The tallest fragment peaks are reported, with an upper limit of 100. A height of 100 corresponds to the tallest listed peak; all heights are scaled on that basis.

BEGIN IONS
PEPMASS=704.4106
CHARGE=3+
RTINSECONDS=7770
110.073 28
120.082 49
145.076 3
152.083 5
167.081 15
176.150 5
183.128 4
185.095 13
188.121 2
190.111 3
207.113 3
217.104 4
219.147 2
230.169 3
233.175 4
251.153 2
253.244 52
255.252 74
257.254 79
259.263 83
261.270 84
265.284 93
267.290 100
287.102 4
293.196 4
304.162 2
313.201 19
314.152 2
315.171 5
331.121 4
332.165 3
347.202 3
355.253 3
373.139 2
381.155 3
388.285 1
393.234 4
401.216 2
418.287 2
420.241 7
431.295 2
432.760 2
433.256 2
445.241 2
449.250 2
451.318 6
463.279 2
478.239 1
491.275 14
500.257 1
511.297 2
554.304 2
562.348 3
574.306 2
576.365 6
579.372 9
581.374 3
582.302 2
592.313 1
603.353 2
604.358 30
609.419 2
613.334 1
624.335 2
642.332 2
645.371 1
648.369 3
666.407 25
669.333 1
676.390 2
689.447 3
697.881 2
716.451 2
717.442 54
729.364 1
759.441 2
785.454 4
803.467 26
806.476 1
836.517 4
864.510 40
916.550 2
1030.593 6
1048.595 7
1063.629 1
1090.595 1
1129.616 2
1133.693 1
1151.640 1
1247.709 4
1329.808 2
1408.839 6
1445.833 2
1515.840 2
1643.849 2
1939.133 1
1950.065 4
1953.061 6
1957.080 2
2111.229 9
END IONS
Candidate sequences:
- (+304.21)-DAILFPSFIHSQK(+304.21) (weak)
- (+304.21)-DALLFPSFIHSQK(+304.21) (very weak)
The sequence fits with Ile and with Leu.
Fragment annotation for the leading candidate: 451.318 = y(1), 579.372 = y(2), 666.407 = y(3), 803.467 = y(4), 916.550 = y(5), 1063.629 = y(6), 1247.709 = y(8), 697.881 = y(9)++, 420.241 = b(1), 491.275 = b(2), 604.358 = b(3), 717.442 = b(4), 864.510 = b(5), 1048.595 = b(7), 562.348 = y(2)-NH3, 785.454 = y(4)-H2O, 393.234 = y(4)-H2O++, 1030.593 = b(7)-H2O, 1643.849 = b(12)-NH3, 463.279 = a(2), 576.365 = a(3), 689.447 = a(4), 836.517 = a(5), 445.241 = internal-LFPS, 582.302 = internal-PSFIH, 669.333 = internal-PSFIHS, 110.073 = Imm-H, 120.082 = Imm-F

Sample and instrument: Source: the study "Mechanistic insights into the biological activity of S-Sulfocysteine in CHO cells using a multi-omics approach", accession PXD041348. Organism: Cricetulus griseus. Experimental condition: run type: fraction series; strain: CHO-K1 GS; material: cells; extract: tryptic peptides, high pH reversed-phase fraction; fraction: fraction 4. Peptides were generated by digestion with trypsin. Data acquired on timsTOF Pro.